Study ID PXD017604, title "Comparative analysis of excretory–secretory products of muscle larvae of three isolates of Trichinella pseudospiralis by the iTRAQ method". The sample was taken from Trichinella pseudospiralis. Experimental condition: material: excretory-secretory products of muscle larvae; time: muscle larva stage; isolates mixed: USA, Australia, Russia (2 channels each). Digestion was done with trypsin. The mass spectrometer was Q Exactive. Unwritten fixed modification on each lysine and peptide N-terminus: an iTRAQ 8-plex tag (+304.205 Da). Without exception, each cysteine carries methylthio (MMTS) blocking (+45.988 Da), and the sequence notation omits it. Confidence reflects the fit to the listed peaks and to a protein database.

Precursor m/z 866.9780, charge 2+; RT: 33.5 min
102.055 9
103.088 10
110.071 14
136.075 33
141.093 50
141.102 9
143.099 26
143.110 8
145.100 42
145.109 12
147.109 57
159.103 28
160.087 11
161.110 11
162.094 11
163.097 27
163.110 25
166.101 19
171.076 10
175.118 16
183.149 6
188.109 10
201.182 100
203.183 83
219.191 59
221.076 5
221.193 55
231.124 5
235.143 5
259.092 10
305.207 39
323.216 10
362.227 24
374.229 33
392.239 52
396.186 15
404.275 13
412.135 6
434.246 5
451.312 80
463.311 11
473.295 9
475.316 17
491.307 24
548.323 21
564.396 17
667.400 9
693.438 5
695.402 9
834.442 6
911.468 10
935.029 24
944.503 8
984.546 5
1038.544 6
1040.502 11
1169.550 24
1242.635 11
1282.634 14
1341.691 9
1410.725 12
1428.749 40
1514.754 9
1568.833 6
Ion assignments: imm. E = 102.055, tag ion = 305.207, b1 = 392.239, y1 = 451.312, a2 = 463.311, b2-H2O = 473.295, b2 = 491.307, b3 = 548.323, y2 = 564.396, a4 = 667.400, y3 = 693.438, b4 = 695.402, b6 = 911.468, y6 = 1038.544, b7 = 1040.502, b8 = 1169.550, y8 = 1242.635, b9 = 1282.634, y9 = 1341.691
Rank 1: SVGFSEEEIK
Probability: 0.99
Other candidates: none
Error: -5.2 ppm
Share of listed intensity explained: 27%
Bonds covered: 8 of 9
Observed mass: 1731.941 Da
Cleavage: one end was not made by the enzyme